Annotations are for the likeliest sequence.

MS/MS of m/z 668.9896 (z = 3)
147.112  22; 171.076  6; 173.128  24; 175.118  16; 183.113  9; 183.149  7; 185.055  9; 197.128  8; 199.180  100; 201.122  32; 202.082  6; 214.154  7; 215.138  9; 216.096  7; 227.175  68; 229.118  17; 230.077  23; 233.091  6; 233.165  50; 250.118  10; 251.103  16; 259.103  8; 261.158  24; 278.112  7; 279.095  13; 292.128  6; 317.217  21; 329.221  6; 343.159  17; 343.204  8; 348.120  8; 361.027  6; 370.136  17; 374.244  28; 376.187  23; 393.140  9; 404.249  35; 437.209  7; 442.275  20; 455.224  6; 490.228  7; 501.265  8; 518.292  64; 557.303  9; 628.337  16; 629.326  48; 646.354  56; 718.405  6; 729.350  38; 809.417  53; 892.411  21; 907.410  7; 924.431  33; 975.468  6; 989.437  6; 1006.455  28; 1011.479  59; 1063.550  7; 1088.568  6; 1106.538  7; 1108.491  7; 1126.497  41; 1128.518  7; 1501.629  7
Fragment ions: 147.112: y1; 317.217: y3; 404.249: y4; 518.292: y5; 646.354: y6; 809.417: y7; 924.431: y8; 1011.479: y9; 1126.497: y10; 227.175: b2; 374.244: b3; 501.265: y5-17; 628.337: y6-18; 629.326: y6-17; 907.410: y8-17; 1108.491: y10-18; 199.180: a2; 202.082: int(NS); 229.118: int(ID); 230.077: int(DN); 233.165: int(IF-28); 250.118: int(NY-28); 251.103: int(YD-28); 259.103: int(NSG); 261.158: int(IF); 278.112: int(NY); 279.095: int(YD); 292.128: int(YQ); 343.159: int(IDN); 376.187: int(FID); 393.140: int(DNY); 490.228: int(FIDN)
Likeliest peptide: LIFIDNYDSDYQNSGLK
How sure: possible
Other contenders: IIFIDNYDSDYQNSGLK - possible
Precursor neutral mass: 2003.947 Da
Probable co-eluting peptide: SLNTGIVTLVNYGDDVAPR, 3+, precursor 668.68. Ions: 175.118: y1; 201.122: b2; 442.275: y4; 557.303: y5; 729.350: y7; 892.411: y8; 1006.455: y9

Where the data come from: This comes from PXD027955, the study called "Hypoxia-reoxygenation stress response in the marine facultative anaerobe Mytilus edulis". Taxonomy: Mytilus edulis. The sample: material: digestive gland mitochondria; extract: phosphoprotein enrichment; treatment: normoxic control. The digest was prepared with trypsin. Source instrument: Q Exactive.